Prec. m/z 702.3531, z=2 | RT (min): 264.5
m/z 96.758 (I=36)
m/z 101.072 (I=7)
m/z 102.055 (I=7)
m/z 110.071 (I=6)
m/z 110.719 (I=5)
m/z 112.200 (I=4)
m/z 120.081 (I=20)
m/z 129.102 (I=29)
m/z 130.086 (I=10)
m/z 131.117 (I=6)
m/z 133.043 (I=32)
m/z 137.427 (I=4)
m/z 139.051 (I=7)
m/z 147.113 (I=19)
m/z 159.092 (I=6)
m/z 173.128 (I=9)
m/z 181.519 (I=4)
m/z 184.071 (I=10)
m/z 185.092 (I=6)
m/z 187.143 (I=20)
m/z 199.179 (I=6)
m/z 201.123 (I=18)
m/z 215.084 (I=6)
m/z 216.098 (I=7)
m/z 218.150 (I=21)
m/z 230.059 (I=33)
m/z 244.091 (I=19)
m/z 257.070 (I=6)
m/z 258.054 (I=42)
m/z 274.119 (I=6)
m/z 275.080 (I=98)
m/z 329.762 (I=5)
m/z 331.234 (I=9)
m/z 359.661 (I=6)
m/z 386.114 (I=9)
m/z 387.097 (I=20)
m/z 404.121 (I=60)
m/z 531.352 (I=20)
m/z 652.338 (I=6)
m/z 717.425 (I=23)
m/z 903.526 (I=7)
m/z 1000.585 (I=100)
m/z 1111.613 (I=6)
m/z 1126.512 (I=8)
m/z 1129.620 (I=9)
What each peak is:
147.113: y1 +K
218.150: y2 +A
331.234: y3 +L
531.352: y5 +SL
717.425: y6 +W
903.526: y8 +SV
1000.585: y9 +P
1129.620: y10 +E
275.080: b2 +C(cam)N
404.121: b3 +E
129.102: y1-H2O
130.086: y1-NH3
201.123: y2-NH3
1111.613: y10-H2O
257.070: b2-H2O
258.054: b2-NH3
386.114: b3-H2O
387.097: b3-NH3
133.043: a1
185.092: internal PS
216.098: internal NE-CO
244.091: internal NE
274.119: internal WS
102.055: immonium E
159.092: immonium W
Candidate: C(cam)NEPSVWSLLAK
Posterior probability: 0.99
PTMs: carbamidomethylation on C1
Elemental formula: C62H98N16O19S
Explained intensity: 74%
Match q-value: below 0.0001
Neutral mass: 1402.692 Da

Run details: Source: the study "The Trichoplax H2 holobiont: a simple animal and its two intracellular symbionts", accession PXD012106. organism=Trichoplax sp. H2. The digestion used trypsin. Spectra from Q Exactive, fragmentation method HCD.